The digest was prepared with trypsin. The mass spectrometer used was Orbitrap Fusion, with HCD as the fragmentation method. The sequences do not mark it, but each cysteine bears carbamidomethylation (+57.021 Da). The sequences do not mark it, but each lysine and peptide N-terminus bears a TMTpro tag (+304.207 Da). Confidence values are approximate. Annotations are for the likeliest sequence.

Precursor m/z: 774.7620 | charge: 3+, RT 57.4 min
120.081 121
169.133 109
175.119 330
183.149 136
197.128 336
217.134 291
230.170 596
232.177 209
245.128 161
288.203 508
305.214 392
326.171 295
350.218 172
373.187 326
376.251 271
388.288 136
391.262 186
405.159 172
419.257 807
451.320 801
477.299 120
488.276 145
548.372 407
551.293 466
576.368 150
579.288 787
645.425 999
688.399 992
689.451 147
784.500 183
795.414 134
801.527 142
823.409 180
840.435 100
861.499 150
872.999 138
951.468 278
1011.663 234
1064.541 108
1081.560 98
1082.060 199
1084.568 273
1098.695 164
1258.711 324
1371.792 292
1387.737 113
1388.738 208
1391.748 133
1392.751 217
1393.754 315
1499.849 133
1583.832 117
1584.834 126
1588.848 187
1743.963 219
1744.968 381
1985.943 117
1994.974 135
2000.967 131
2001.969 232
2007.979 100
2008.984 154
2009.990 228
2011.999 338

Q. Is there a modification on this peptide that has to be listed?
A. None to report.

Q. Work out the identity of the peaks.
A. imm. F (120.08), whole tag (305.21), int. PFQ (373.19), a1 (391.26), int. CPF (405.16), b1 (419.26), y1 (451.32), y2 (548.37), a2 (551.29), b2 (579.29), y3 (645.43), y4-NH3 (784.50), a4 (795.41), y4 (801.53), b4 (823.41), b5 (951.47), y6 (1011.66), y7 (1098.70)

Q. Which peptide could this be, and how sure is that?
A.
  NCPFQLCSPIRPPK, 99%

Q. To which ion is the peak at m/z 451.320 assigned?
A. m/z 451.320: y1, the last residue (K), charge 1+.

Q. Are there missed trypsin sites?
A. None.

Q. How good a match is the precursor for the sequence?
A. Error in ppm: +0.3 (calculated m/z 774.7617).